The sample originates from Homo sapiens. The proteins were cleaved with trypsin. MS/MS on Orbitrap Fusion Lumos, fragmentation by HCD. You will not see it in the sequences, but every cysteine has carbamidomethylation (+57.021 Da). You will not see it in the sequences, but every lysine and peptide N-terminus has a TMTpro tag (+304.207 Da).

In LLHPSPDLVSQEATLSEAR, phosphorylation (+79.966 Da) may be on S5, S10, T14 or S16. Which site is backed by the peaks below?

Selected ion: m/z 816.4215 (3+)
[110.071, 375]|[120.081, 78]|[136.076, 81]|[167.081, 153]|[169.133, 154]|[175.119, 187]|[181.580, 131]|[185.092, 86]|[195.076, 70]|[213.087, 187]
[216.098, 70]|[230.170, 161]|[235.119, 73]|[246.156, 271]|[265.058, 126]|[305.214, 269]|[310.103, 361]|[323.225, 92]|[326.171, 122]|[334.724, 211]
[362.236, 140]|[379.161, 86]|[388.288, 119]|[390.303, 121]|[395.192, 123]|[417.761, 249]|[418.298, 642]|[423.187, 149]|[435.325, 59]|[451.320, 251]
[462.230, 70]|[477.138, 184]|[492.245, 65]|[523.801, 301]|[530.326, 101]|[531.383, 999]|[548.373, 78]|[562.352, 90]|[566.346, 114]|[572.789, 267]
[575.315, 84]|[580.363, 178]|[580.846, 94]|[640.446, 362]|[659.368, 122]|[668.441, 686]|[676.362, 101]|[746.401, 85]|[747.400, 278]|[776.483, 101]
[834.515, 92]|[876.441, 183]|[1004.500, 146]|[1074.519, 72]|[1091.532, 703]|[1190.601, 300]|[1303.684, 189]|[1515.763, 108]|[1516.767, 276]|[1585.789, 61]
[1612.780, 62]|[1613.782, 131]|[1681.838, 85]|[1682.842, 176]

The modification resides on S5; written in full, LLHPS(ph)PDLVSQEATLSEAR. It is S5, and not S10, that fits b(7)^2 at 572.789, y(10) at 1091.532 and y(11) at 1190.601. y(7) at 747.400, y(10) at 1091.532 and y(11) at 1190.601 will fit S5 but will not fit T14. The observation of y(7) at 747.400, y(10) at 1091.532 and y(11) at 1190.601 is consistent with S5 and inconsistent with S16.

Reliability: 0.99
Peaks accounted for: y(1) at 175.12; y(2) at 246.16; y(4) at 462.23; y(5) at 575.32; y(6) at 676.36; y(7) at 747.40; y(8) at 876.44; y(9) at 1004.50; y(10) at 1091.53; y(11) at 1190.60; y(12) at 1303.68; y(14) at 1515.76; b(1) at 418.30; b(2) at 531.38; b(3) at 668.44; b(3)^2 at 334.72; b(7)^2 at 572.79; y(16)-H3PO4 at 1681.84; b(5)-H3PO4 at 834.52; b(5)-H3PO4^2 at 417.76; b(7)-H3PO4^2 at 523.80; b(12)-H2O at 1682.84; a(1) at 390.30; a(3) at 640.45; int PD-CO at 185.09; int PD at 213.09; int SQ at 216.10; int HP at 235.12; int PS(ph) at 265.06; int PDL at 326.17; int PS(ph)PD at 477.14; imm H at 110.07; intact tag at 305.21